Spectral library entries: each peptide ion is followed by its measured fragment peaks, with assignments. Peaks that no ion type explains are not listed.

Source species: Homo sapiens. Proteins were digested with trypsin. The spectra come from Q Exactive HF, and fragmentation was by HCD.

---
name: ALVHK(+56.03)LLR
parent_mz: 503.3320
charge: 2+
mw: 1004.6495
data:
- [722.469, 1000, "y5"]
- [718.461, 42, "b6"]
- [705.446, 38, "y5-NH3"]
- [605.375, 39, "b5"]
- [585.410, 320, "y4"]
- [421.256, 85, "b4"]
- [403.246, 32, "b4-H2O"]
- [401.287, 134, "y3"]
- [361.738, 549, "y5++"]
- [322.188, 99, "int HK(+56.03)"]
- [288.204, 82, "y2"]
- [284.197, 171, "b3"]
- [175.120, 230, "y1"]
- [158.093, 24, "y1-NH3"]
- [110.072, 174, "Imm-H"]
- [86.097, 93, "Imm-L/I"]
- [72.082, 467, "Imm-V"]
ID confidence: probable, 90%

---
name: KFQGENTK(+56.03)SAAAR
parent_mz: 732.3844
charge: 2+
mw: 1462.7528
data:
- [1335.667, 489, "y12"]
- [1188.599, 692, "y11"]
- [1171.572, 225, "y11-NH3"]
- [1060.540, 1000, "y10"]
- [1003.514, 198, "y9"]
- [874.479, 346, "y8"]
- [760.432, 136, "y7"]
- [723.873, 435, "prec-NH3++"]
- [723.371, 179, "prec-H2O++"]
- [668.341, 136, "y12++"]
- [659.389, 161, "y6"]
- [585.802, 167, "y11-H2O++"]
- [475.263, 224, "y5"]
- [404.232, 156, "b3"]
- [388.230, 95, "y4"]
- [387.205, 138, "b3-NH3"]
- [386.217, 131, "b3-H2O"]
- [317.193, 113, "y3"]
- [276.170, 173, "b2"]
- [276.135, 122, "int FQ"]
- [246.156, 88, "y2"]
- [175.119, 416, "y1"]
- [120.081, 120, "Imm-F"]
ID confidence: probable, 90%

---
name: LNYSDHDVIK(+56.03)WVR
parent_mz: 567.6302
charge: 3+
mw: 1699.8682
data:
- [971.574, 187, "y7"]
- [856.542, 117, "y6"]
- [794.398, 129, "y12++"]
- [757.477, 115, "y5"]
- [737.883, 121, "y11++ 13C"]
- [737.382, 109, "y11++"]
- [644.397, 150, "y4"]
- [460.268, 131, "y3"]
- [228.135, 102, "b2"]
- [175.119, 250, "y1"]
- [136.076, 1000, "Imm-Y"]
ID confidence: probable, 90%

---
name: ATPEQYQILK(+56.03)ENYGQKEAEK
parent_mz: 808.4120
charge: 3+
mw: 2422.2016
data:
- [1492.769, 535, "y12"]
- [1379.700, 539, "y11"]
- [1195.562, 867, "y10"]
- [1126.077, 699, "y18++"]
- [1077.533, 385, "y17++"]
- [1066.524, 733, "y9"]
- [1013.015, 520, "y16++"]
- [1004.508, 538, "y16-NH3++"]
- [952.477, 370, "y8"]
- [948.985, 595, "y15++"]
- [867.460, 394, "y14++"]
- [803.428, 406, "y13++"]
- [789.410, 647, "y7"]
- [759.367, 604, "int PEQYQI"]
- [751.049, 862, "y18+++"]
- [747.383, 541, "y12++ 13C"]
- [746.887, 524, "y12++"]
- [690.344, 465, "y11++"]
- [646.281, 524, "int PEQYQ"]
- [355.161, 1000, "int PEQ"]
- [173.092, 434, "b2"]
ID confidence: probable, 90%